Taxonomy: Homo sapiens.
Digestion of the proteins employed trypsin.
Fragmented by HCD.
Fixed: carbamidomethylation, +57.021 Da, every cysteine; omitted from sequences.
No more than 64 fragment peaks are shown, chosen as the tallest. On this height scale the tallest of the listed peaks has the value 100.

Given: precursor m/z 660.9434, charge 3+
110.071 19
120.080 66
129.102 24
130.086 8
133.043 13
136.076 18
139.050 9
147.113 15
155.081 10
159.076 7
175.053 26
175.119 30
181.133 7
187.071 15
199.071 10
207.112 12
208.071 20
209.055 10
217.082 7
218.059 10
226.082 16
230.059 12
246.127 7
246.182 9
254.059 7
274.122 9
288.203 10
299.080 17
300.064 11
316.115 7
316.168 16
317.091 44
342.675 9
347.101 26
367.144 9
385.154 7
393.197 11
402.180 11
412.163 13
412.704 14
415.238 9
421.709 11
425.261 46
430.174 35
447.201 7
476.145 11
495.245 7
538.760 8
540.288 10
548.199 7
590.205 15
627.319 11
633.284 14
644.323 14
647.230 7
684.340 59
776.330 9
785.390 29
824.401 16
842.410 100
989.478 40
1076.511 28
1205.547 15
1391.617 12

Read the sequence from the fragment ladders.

Precursor m/z 660.9434 at 3+ works out to 1979.808 Da neutral mass.

y series | from C-terminus | start H2O + H+ (19.018):
y1 175.119: +156.101 = R
y2 288.203: +113.084 = L/I
y3 425.261: +137.058 = H
y4 540.288: +115.027 = D
y5 627.319: +87.031 = S
y6 684.340: +57.021 = G
y7 785.390: +101.050 = T
y8 842.410: +57.020 = G
y9 989.478: +147.068 = F
y10 1076.511: +87.033 = S
y11 1205.547: +129.036 = E
y? 1391.617: +186.070 = a gap consistent with W, or A + D, or E + G
Gap between the last y ion and the whole peptide (MH+): 589.20 = residues not identified by this step

b ladder from the N-terminus, baseline proton = 1.007:
b? 317.091: +316.084 = residues not identified by this step
b? 430.174: +113.083 = L/I
b? 590.205: +160.031 = C(+57.02)
b? 647.230: +57.025 = G

Joining the ladders at b 647.230 and y 1205.547: 129.05 = E

These singly charged ions give only part of the sequence: {316.084}LCGEESFGTGSDHLR. I and L are not distinguished.

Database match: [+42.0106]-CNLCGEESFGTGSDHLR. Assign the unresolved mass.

[+42.0106]-C[+57.0215]N weighs 316.084, for the gap of 316.084.
The peptide's calculated mass is 1979.810 Da.

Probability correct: 99%
What each peak is: {"y8": 842.410, "F immonium": 120.080, "y6": 684.340, "y3": 425.261, "b2": 317.091, "y9": 989.478, "b3": 430.174, "y1": 175.119, "y7": 785.390, "y10": 1076.511, "internal CGE": 347.101, "a1": 175.053, "H immonium": 110.071, "b2-18": 299.080, "y8-18": 824.401, "y11": 1205.547, "internal GE": 187.071, "b4": 590.205, "y8-18^2": 412.704, "C(cam) immonium": 133.043, "b3-18": 412.163, "y13": 1391.617, "a3": 402.180, "b2-17": 300.064, "internal CGEE": 476.145, "y8^2": 421.709, "y7^2": 393.197, "y5": 627.319, "y4": 540.288, "y2": 288.203, "internal ES-18": 199.071, "internal CG": 218.059, "y14^2": 776.330, "internal LC": 274.122, "y6^2": 342.675, "y10^2": 538.760, "internal GEE": 316.115, "internal GT": 159.076, "y9^2": 495.245, "internal ES": 217.082, "b5": 647.230, "internal LC-28": 246.127}